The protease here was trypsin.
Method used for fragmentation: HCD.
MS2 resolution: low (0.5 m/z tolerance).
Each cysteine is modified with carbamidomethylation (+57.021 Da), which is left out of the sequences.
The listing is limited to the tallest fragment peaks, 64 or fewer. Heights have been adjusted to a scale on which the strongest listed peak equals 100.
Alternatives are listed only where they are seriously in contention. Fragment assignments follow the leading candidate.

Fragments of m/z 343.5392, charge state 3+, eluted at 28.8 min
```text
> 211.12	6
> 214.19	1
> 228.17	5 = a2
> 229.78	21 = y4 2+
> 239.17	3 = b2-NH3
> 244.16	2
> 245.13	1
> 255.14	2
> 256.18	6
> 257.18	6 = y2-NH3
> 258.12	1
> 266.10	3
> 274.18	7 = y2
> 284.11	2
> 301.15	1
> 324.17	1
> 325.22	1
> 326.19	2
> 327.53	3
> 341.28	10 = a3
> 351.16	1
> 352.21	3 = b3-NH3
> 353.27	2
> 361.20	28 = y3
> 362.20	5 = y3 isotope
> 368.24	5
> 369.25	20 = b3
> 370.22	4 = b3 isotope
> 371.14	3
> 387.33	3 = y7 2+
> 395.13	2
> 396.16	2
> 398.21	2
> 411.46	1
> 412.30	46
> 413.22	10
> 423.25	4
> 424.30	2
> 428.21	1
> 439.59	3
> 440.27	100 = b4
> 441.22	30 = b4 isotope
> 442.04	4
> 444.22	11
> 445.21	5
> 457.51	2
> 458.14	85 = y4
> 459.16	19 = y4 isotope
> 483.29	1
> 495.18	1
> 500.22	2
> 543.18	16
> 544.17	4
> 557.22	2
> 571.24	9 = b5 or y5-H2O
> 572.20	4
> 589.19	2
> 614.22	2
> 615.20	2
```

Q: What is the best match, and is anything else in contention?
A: RVIAMPSVR - very strong